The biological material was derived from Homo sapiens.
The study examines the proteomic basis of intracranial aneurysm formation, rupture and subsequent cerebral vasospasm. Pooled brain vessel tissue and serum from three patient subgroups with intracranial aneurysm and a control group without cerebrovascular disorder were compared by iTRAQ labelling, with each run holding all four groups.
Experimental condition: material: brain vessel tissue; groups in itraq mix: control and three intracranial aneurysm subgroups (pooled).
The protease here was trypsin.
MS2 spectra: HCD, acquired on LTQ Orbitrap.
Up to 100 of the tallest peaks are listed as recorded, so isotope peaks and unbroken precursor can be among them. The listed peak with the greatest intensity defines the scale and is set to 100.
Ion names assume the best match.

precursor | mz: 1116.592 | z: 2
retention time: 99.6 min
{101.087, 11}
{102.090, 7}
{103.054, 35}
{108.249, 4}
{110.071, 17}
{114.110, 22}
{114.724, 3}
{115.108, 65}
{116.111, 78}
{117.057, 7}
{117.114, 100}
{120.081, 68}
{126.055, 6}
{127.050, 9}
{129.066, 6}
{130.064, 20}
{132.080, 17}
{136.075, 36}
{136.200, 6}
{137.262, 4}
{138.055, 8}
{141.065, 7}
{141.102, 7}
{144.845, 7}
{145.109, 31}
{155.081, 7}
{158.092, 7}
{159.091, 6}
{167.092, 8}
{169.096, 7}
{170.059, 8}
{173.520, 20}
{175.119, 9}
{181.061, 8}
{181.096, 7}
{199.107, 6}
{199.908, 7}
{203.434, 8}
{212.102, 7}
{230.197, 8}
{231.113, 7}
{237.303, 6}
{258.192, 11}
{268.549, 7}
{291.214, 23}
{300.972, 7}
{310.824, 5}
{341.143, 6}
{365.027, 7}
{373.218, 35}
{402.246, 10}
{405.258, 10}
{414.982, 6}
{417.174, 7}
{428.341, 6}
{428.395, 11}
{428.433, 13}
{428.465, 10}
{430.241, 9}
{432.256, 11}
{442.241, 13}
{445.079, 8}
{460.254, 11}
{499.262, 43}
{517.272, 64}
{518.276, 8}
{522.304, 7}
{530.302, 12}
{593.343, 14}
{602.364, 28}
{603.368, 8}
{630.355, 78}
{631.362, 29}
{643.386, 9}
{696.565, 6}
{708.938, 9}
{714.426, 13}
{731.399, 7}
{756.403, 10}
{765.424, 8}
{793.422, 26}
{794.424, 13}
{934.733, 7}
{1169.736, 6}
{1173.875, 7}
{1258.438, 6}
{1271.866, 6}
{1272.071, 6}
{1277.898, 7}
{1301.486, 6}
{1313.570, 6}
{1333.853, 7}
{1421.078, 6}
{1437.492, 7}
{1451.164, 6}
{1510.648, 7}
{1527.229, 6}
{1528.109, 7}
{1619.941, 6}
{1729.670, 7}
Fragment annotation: 117.114 is tag reporter, 630.355 is b(5), 116.111 is tag reporter, 120.081 is imm F, 115.108 is tag reporter, 517.272 is b(4), 499.262 is b(4)-H2O, 136.075 is imm Y, 373.218 is b(2), 145.109 is tag ion, 631.362 is b(5) isotope, 602.364 is a(5), 793.422 is b(6), 114.110 is tag reporter, 794.424 is b(6) isotope, 442.241 is b(3)-H2O, 714.426 is y(6), 530.302 is y(4), 432.256 is a(3), 258.192 is b(1), 460.254 is b(3), 402.246 is y(3), 175.119 is y(1), 643.386 is y(5), 765.424 is a(6), 603.368 is a(5) isotope, 518.276 is b(4) isotope, 230.197 is a(1), 158.092 is y(1)-NH3
Candidate sequences:
1) [iTRAQ4plex]-IDSGLYLGSGYFTAIQNLR (99%)
Molecular formula: C99[13C]3H158N25[15N]O30
Calculated mass: 2231.1708 Da
Matched intensity: 59%
Backbone bonds with an ion: 11 of 18
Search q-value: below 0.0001
Protein: Lactotransferrin (LTF, P02788)
Protein positions: 333-351
Residues whose order the peaks leave open: L7-T13, N17-L18